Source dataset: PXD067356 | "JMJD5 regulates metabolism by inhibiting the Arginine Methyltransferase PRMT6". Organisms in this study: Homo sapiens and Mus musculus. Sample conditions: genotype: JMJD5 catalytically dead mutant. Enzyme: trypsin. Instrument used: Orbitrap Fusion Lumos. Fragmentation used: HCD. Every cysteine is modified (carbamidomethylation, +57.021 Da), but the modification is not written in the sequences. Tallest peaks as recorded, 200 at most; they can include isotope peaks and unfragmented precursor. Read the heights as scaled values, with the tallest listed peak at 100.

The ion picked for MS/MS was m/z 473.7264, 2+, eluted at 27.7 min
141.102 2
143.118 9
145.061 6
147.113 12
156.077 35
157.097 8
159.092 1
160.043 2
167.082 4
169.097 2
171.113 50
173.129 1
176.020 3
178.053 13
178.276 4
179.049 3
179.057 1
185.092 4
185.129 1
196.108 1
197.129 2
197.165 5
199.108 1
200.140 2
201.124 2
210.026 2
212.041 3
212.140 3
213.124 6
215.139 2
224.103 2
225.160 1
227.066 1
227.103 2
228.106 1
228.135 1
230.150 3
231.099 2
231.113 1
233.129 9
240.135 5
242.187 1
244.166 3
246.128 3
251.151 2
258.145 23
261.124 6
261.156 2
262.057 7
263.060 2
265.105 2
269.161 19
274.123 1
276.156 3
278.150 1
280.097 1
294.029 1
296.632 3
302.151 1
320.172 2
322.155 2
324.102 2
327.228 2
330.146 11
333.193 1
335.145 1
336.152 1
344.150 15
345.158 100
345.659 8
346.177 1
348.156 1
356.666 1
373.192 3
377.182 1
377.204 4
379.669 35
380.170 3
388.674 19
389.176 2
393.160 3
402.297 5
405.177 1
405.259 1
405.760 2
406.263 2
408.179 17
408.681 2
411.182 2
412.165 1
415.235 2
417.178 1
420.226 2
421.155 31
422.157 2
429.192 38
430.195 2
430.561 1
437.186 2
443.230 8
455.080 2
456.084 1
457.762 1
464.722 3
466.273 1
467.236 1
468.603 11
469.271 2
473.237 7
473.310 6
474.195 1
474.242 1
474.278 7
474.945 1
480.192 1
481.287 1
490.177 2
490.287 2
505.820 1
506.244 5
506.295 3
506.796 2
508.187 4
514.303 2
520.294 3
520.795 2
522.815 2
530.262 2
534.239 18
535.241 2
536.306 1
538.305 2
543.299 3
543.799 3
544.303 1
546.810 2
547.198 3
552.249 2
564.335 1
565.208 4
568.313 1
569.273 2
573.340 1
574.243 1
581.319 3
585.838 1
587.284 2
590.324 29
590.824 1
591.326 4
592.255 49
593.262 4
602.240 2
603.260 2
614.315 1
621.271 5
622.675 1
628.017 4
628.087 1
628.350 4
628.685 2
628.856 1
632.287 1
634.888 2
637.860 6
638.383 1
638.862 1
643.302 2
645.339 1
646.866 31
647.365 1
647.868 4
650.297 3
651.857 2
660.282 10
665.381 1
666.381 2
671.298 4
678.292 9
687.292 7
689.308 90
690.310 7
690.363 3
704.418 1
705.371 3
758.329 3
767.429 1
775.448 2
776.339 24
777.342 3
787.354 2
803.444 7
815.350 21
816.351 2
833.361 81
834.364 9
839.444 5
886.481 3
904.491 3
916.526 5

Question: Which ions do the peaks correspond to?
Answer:
- y1, 156.08
- y2, 269.16
- y3, 429.19
- y4, 592.26
- y4 2+, 296.63
- y5, 689.31
- y5 2+, 345.16
- y6, 776.34
- y6 2+, 388.67
- y7, 833.36
- b2, 171.11
- b3, 258.15
- b6, 678.29
- y2-H2O, 251.15
- y3-H2O, 411.18
- y4-H2O, 574.24
- y6-H2O, 758.33
- y6-H2O 2+, 379.67
- y7-H2O, 815.35
- y7-H2O 2+, 408.18
- b3-H2O, 240.14
- b6-H2O, 660.28
- a2, 143.12
- a3, 230.15
- a6, 650.30
- p-H2O 2+, 464.72
- internal GS, 145.06
- internal SP-CO, 157.10
- internal SP-H2O, 167.08
- internal SP, 185.09
- internal PY-CO, 233.13
- internal CL-CO, 246.13
- internal PY, 261.12
- internal CL, 274.12
- internal YC, 324.10
- internal SPY-H2O, 330.15
- internal SPY, 348.16
- internal GSPY, 405.18
- internal PYC, 421.16
- internal YCL, 437.19
- internal SPYC, 508.19
- internal PYCL, 534.24
- y5 2+ M+1, 345.66
- y6-H2O 2+ M+1, 380.17
- y6 2+ M+1, 389.18
- y7-H2O 2+ M+1, 408.68
- internal PYC M+1, 422.16
- y3 M+1, 430.20
- internal PYCL M+1, 535.24
- y4 M+1, 593.26
- y5 M+1, 690.31
- y6 M+1, 777.34
- y7-H2O M+1, 816.35
- y7 M+1, 834.36

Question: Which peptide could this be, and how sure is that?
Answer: {"IGSPYCLH": "99%"}

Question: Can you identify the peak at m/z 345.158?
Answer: m/z 345.158 represents y5 2+, namely the last 5 residues (PYCLH), charge 2+.

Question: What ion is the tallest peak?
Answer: At m/z 345.158: y5 2+, corresponding to the last 5 residues (PYCLH), charge 2+.

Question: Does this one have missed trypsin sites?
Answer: Missed cleavages: none.

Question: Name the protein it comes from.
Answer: Band 4.1-like protein 5 (EPB41L5, Q9HCM4, Homo sapiens), residues 110 to 117 (other genes whose proteins hold it: 1).